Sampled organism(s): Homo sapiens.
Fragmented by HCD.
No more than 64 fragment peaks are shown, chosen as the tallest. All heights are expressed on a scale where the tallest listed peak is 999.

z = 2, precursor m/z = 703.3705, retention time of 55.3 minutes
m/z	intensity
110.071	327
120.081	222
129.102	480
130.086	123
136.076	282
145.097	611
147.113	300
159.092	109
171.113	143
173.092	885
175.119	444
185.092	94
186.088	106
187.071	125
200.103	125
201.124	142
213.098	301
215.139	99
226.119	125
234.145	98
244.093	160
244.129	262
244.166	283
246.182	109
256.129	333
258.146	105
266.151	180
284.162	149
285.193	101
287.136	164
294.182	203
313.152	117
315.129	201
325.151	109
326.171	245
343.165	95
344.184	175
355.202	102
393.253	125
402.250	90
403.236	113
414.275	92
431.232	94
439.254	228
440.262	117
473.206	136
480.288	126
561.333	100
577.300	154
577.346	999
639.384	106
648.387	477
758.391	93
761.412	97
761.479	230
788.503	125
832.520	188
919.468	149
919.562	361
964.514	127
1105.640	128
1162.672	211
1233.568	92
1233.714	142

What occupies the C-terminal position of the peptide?
Lysine, written K.

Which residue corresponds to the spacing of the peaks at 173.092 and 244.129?
Delta = 71.037; match: alanine (A) (residue mass 71.037).

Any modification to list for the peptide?
No, none.

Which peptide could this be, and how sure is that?
TAAGGESALAPSVFK - confident, 99%

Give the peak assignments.
y1 147.113
y2 294.182
y3 393.253
y4 480.288
y5 577.346
b2 173.092
b3 244.129
y1-H2O 129.102
y1-NH3 130.086
b3-H2O 226.119
a2 145.097
int AGG 186.088
int AAG 200.103
int GGE 244.093
int APS 256.129
int PSV-H2O 266.151
int PSV 284.162
int AGGE 315.129
int PSVF 431.232
imm F 120.081

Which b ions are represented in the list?
b2 and b3.